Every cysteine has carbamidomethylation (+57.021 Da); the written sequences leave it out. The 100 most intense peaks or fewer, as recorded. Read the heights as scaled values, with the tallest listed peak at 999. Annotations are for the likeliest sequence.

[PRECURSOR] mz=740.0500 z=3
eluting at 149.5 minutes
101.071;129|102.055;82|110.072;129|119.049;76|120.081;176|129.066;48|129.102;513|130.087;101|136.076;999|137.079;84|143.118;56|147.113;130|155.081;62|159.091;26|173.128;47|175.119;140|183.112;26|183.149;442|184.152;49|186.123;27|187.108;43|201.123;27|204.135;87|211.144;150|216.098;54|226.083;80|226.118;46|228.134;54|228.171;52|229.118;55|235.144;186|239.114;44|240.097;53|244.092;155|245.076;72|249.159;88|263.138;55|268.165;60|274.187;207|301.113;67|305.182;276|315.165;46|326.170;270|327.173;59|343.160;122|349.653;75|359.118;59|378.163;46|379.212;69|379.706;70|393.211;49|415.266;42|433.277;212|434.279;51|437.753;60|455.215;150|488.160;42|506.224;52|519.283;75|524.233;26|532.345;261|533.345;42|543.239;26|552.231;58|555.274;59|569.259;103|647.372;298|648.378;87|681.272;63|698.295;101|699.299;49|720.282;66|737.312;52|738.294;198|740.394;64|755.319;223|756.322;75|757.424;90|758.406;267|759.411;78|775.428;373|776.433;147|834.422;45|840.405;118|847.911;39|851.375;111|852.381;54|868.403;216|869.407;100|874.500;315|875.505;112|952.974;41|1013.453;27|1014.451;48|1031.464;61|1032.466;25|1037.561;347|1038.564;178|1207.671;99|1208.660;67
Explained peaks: y1+ 147.113; y2+ 204.135; y3+ 305.182; y4+ 433.277; y5+ 532.345; y6+ 647.372; y7+ 775.428; y8+ 874.500; y8++ 437.753; y9+ 1037.561; y9++ 519.283; y11+ 1207.671; y15++ 847.911; y17++ 952.974; y1-H2O+ 129.102; y1-NH3+ 130.087; y2-H2O+ 186.123; y2-NH3+ 187.108; y4-H2O+ 415.266; y7-H2O+ 757.424; y7-NH3+ 758.406; y7-H2O++ 379.212; y7-NH3++ 379.706; b4-NH3+ 393.211; a1+ 101.071; int IP-CO 183.149; int LD-CO 201.123; int IP 211.144; int EN-CO 216.098; int EN-H2O 226.083; int VQ 228.134; int VK 228.171; int LD 229.118; int YV-CO 235.144; int EN 244.092; int DE 245.076; int YV 263.138; int NEG 301.113; int PLD 326.170; int VQD 343.160; int DEN 359.118; int PLDE 455.215; int DENE 488.160; int YVQD 506.224; int PLDEN 569.259; int PLDENE 698.295; E immonium 102.055; Y immonium 136.076; Y immonium M+1 137.079; int IP-CO M+1 184.152; int PLD M+1 327.173; y4+ M+1 434.279; y5+ M+1 533.345; y6+ M+1 648.378; int PLDENE M+1 699.299; y7-NH3+ M+1 759.411; y7+ M+1 776.433; y8+ M+1 875.505; y9+ M+1 1038.564
Possible identities: {"QAIPLDENEGIYVQDVKTGK isolated at M+1": "75%", "Q[+0.9840]AIPLDENEGIYVQDVKTGK": "15%"}
Either deamidation, or the instrument picked a heavier isotope.
From protein: Major vault protein (MVP, Q14764)
Protein positions: 378-397
Observed mass: 2217.128 Da (M+1 peak)

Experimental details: The biological material was derived from Homo sapiens. Conditions of this sample: material: primary fibroblasts; treatment: untreated control; extract: nuclear protein fraction; method: LC-MS/MS Q Exactive, data-dependent, label-free. The enzyme used for digestion was trypsin. Fragmentation was carried out by HCD.